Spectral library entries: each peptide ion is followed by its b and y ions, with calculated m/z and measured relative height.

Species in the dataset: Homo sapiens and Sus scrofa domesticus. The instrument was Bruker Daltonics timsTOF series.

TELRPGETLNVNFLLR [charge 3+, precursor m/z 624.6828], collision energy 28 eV
401.287 43 y3
500.283 88 b4
548.355 62 y4
556.291 99 b10++
605.825 86 b11++
654.357 23 b6
662.398 71 y5
736.381 100 b13++
761.467 58 y6
783.400 56 b7
821.475 50 y14++
875.510 52 y7
884.447 30 b8
988.594 28 y8
997.531 37 b9
1111.574 24 b10
1324.686 21 b12

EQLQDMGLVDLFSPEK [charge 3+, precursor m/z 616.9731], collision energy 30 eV
258.108 65 b2
276.155 58 y2
371.193 52 b3
373.208 51 y3
460.240 46 y4
499.251 43 b4
607.309 100 y5
720.393 33 y6
745.319 6 b6
802.340 15 b7
835.420 44 y7
915.424 36 b8
934.488 22 y8
1047.572 48 y9
1104.594 26 y10

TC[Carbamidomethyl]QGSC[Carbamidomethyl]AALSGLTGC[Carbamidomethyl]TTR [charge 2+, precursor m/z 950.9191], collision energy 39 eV
377.214 76 y3
390.144 65 b3
447.166 75 b4
534.198 78 b5
594.266 100 y5
695.314 54 y6
765.265 27 b7
808.398 99 y7
836.303 47 b8
865.420 52 y8
949.387 65 b9
952.452 54 y9
1036.419 67 b10
1065.536 46 y10
1136.573 59 y11
1206.524 48 b12
1207.610 26 y12
1307.572 82 b13
1511.694 21 y15

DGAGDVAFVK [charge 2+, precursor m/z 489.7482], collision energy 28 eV
246.181 84 y2
301.114 74 b4
393.250 55 y3
464.287 84 y4
563.355 70 y5
678.382 100 y6
735.404 97 y7
806.441 91 y8
863.462 77 y9

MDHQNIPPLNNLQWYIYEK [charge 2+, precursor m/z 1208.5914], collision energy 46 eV
276.155 53 y2
384.134 36 b3
439.219 100 y3
512.192 41 b4
552.303 59 y4
626.235 39 b5
715.366 28 y5
739.319 44 b6
1160.552 32 b10
1370.674 19 y10
1677.864 12 y13

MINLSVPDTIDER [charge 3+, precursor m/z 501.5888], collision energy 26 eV
304.162 55 y2
359.175 77 b3
419.188 88 y3
423.204 70 y7++
472.259 60 b4
559.291 78 b5
633.320 90 y5
748.347 100 y6
845.400 99 y7
971.487 32 b9